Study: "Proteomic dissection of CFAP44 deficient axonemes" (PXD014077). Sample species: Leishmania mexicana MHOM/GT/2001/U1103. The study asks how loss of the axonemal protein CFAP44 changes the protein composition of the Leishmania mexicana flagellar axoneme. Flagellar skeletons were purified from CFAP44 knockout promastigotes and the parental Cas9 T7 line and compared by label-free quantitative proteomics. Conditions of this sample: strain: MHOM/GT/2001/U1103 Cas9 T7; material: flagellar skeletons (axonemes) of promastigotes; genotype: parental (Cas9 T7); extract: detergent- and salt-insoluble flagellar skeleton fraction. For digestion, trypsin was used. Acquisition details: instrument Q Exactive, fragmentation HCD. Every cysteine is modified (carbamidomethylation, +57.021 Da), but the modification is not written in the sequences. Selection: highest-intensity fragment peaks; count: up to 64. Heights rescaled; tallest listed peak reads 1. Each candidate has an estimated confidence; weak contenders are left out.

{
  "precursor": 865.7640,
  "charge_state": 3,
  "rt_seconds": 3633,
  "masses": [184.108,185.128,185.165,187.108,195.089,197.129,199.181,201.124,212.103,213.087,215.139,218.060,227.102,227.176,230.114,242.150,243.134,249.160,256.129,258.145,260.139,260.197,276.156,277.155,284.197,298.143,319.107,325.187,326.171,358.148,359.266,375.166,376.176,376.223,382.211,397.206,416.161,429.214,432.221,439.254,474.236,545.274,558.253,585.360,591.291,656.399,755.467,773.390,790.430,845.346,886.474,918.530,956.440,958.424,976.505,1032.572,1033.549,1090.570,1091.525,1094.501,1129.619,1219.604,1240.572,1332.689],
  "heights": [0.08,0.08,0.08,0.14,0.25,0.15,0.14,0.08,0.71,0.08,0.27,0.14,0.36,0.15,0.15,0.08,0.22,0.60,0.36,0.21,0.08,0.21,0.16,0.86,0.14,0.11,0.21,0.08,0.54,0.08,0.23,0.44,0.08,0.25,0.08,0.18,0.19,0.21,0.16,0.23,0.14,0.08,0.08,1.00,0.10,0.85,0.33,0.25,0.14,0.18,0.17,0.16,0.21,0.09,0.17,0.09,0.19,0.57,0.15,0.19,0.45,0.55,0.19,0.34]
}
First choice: SSVSGGTMLQTVCGTPNYVAPEVLK
Confidence: 90%
Mods: only the fixed ones | Chemical formula: C111H183N29O38S2 | Error: -0.7 ppm | Intensity explained: 37% | Bonds covered: 8 of 24 | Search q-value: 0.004 | From protein: non-specific serine/threonine protein kinase (LMXM_07_0900, E9ALA7) | Position in protein: 160-184 | Protein's organism: Leishmania mexicana | Residues whose order the peaks leave open: S1-T15, P21-E22, L24-K25
Ion assignments:
260.20	y2
359.27	y3
585.36	y5
656.40	y6
755.47	y7
918.53	y8
1032.57	y9
1129.62	y10
256.13	b3-H2O
558.25	b7-H2O
319.11	internal CGT
326.17	internal PEV
375.17	internal PNY
397.21	internal VAPE
416.16	internal CGTP
439.25	internal PEVL
474.24	internal TMLQ
545.27	internal PNYVA